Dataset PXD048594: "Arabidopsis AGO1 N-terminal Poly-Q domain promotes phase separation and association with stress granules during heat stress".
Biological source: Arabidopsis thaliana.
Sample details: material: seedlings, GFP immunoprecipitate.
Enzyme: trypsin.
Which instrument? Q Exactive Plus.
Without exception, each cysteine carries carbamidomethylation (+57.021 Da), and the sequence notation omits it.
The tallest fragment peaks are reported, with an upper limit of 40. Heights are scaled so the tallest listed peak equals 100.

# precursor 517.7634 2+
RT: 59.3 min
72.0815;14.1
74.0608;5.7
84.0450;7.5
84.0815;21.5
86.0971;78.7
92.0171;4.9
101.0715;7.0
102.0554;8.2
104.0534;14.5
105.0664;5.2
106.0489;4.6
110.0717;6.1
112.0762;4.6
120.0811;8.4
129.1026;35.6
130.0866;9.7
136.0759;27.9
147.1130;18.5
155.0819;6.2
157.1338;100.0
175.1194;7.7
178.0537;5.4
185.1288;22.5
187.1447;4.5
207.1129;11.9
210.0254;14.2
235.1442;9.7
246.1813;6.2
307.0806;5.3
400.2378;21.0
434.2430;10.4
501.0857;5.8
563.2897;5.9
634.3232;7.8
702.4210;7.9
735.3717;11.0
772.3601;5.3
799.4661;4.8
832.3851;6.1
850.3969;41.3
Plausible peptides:
  AIDTAEGMVK, probability 99%
Modifications: none; Molecular formula: C43H75N11O16S; Mass error: +0.8 ppm; Matched intensity: 70%; Backbone bonds with an ion: 7 of 9; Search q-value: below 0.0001; Precursor neutral mass: 1033.512 Da; Order taken from the database: A1-I2, G7-M8
Fragment assignments: 72.0815 -> immonium V, 74.0608 -> immonium T, 84.0450 -> immonium E-H2O, 84.0815 -> immonium K-NH3, 86.0971 -> immonium L/I, 102.0554 -> immonium E, 104.0534 -> immonium M, 129.1026 -> y1-H2O, 130.0866 -> y1-NH3, 147.1130 -> y1, 157.1338 -> a2, 185.1288 -> b2, 246.1813 -> y2, 434.2430 -> y4, 563.2897 -> y5, 634.3232 -> y6, 735.3717 -> y7, 832.3851 -> y8-H2O, 850.3969 -> y8